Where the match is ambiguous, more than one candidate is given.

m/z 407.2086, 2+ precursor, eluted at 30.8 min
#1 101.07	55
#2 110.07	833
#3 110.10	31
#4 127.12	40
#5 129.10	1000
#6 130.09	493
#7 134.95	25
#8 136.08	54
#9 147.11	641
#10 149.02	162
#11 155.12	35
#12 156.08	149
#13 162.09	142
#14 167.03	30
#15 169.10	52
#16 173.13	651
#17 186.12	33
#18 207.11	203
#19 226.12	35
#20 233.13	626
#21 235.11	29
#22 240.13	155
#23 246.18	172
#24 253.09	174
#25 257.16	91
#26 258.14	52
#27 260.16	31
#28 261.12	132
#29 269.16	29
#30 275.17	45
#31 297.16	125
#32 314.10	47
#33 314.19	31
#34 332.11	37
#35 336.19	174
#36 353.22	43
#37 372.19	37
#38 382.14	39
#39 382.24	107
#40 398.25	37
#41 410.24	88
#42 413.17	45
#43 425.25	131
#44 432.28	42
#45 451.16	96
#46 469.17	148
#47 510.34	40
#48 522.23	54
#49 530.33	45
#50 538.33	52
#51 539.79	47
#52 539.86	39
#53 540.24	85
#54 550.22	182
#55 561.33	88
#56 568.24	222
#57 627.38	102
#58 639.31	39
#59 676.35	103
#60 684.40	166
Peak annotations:
110.07,H immonium
129.10,y1-H2O
130.09,y1-NH3
147.11,y1
246.18,y2
253.09,b2
314.10,N(deam)ES-H2O internal
332.11,N(deam)ES internal
382.14,b3
432.28,y4
451.16,b4-H2O
469.17,b4
540.24,a5
550.22,b5-H2O
561.33,y5
568.24,b5
676.35,y6
Possible peptides: {"HN(deam)ESVVK": "very strong, 99%"}
Modified residues: deamidation on N2; Elemental formula: C34H56N10O13; Precursor mass error: -0.2 ppm; Bonds covered: 6 of 6; Protein match: 26S proteasome non-ATPase regulatory subunit 14 (PSMD14, O00487); Protein positions: 240-246; Species: Homo sapiens; Precursor neutral mass: 812.403 Da

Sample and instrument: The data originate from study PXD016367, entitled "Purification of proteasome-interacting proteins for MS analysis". The sample material stems from Homo sapiens. Conditions of this sample: strain: HCT116; material: cells; genotype: PSMD6-EGFP-3xFLAG knock-in (homozygous); treatment: formaldehyde cross-linking 0.2%; extract: anti-FLAG pull-down, FLAG peptide elution. Proteins were cut into peptides with trypsin. Acquired on Q Exactive with HCD.